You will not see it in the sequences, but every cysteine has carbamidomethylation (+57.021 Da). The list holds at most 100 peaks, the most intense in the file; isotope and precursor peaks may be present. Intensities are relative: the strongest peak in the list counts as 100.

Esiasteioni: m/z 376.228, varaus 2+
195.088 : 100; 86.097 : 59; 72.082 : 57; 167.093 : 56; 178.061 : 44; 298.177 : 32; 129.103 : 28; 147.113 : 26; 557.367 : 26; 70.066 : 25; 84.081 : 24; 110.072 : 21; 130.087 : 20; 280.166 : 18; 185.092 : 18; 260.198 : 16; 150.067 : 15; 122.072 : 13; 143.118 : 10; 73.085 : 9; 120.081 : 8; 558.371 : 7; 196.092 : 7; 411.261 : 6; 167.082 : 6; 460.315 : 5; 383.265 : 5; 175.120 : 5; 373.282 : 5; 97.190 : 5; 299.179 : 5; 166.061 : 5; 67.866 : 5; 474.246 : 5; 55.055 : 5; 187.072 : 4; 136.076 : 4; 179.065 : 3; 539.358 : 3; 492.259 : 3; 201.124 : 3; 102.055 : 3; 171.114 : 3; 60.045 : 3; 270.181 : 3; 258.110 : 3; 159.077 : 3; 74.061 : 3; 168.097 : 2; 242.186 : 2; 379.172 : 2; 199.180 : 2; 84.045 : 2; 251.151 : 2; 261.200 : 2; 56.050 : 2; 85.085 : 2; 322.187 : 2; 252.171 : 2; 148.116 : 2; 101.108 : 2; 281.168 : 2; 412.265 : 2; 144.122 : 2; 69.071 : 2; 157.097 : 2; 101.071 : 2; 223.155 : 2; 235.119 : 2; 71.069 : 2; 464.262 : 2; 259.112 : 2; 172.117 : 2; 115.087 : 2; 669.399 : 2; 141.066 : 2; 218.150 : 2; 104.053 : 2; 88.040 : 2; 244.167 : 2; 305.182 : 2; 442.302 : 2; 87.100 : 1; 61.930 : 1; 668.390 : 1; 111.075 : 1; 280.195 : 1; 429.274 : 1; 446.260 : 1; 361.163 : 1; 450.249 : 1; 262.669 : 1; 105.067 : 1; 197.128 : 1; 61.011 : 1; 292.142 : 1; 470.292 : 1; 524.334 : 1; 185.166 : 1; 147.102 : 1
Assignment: GHPSILK
Chance of being right: 0.95
Competing matches: n/a
Modifications: none | Calculated mass: 750.4388 Da | Explained intensity: 68% | Cleavages seen: 5 of 6 | Neutral mass: 750.441 Da | Peptide ends: one end was not made by the enzyme | Order not fixed by the main ion series: G1-H2
Identified fragments: 60.045 is imm S, 70.066 is imm P, 71.069 is imm P isotope, 84.081 is imm K-NH3, 85.085 is imm K-NH3 isotope, 86.097 is imm L/I, 87.100 is imm L/I isotope, 101.108 is imm K, 110.072 is imm H, 111.075 is imm H isotope, 129.103 is y(1)-H2O, 130.087 is y(1)-NH3, 147.113 is y(1), 148.116 is y(1) isotope, 157.097 is int. PS-CO, 167.082 is int. PS-H2O, 167.093 is a(2), 168.097 is a(2) isotope, 185.092 is int. PS, 195.088 is b(2), 196.092 is b(2) isotope, 201.124 is int. SI, 235.119 is int. HP, 242.186 is y(2)-H2O, 260.198 is y(2), 261.200 is y(2) isotope, 270.181 is y(5)-H2O^2+, 280.166 is int. PSI-H2O, 281.168 is int. PSI-H2O isotope, 292.142 is b(3), 298.177 is int. PSI, 299.179 is int. PSI isotope, 361.163 is b(4)-H2O, 373.282 is y(3), 379.172 is b(4), 411.261 is int. PSIL, 412.265 is int. PSIL isotope, 442.302 is y(4)-H2O, 460.315 is y(4), 464.262 is a(5), 474.246 is b(5)-H2O, 492.259 is b(5), 539.358 is y(5)-H2O, 557.367 is y(5), 558.371 is y(5) isotope

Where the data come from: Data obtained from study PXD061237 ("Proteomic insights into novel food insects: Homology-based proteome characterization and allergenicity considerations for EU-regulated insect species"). Six edible insect species were profiled by nanoflow LC-MS/MS to build homology-based protein databases and detect allergens. The design compares species rather than treatments. Sample conditions: material: dried whole insect powder. The protein sample was treated with trypsin for digestion. For these measurements the instrument was Q Exactive HF.